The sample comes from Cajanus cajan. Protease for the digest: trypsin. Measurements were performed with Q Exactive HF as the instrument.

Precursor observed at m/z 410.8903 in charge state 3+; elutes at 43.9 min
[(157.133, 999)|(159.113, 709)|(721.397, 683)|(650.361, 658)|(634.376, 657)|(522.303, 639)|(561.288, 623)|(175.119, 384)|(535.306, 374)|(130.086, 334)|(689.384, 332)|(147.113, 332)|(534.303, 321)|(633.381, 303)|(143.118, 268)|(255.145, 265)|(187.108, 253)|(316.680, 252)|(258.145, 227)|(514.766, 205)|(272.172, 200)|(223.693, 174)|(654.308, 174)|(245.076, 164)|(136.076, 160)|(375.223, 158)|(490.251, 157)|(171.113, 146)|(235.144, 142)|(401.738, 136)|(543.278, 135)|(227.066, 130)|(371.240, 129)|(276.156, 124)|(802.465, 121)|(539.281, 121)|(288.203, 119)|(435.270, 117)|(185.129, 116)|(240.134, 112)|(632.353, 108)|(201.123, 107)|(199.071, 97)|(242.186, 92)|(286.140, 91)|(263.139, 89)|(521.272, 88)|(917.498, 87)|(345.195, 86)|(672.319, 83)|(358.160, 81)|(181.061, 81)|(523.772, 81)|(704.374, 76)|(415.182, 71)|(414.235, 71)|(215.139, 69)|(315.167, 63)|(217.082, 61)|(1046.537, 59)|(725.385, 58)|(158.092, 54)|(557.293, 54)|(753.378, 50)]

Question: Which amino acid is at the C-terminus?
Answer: Lysine [K].

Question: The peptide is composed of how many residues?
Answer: 11 residues long.

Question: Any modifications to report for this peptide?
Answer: The answer is no.

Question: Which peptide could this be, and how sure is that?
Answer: AIEDLKADVEK, 99%

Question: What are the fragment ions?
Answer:
130.09,y1-NH3+
147.11,y1+
157.13,a2+
185.13,b2+
258.15,y2-H2O+
276.16,y2+
286.14,internal-ADV
315.17,internal-KAD
345.20,y6++
358.16,internal-IED
375.22,y3+
401.74,y7++
414.24,internal-KADV
415.18,internal-ADVE
490.25,y4+
514.77,y9-H2O++
523.77,y9++
543.28,y5-H2O+
561.29,y5+
689.38,y6+
802.47,y7+
917.50,y8+
1046.54,y9+

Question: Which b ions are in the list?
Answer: b2.

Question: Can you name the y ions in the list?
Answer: y1, y2, y3, y4, y5, y6, y7, y8 and y9.

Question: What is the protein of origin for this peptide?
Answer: Serine hydroxymethyltransferase (KK1_003263, A0A151SQI9), residues 442 to 452.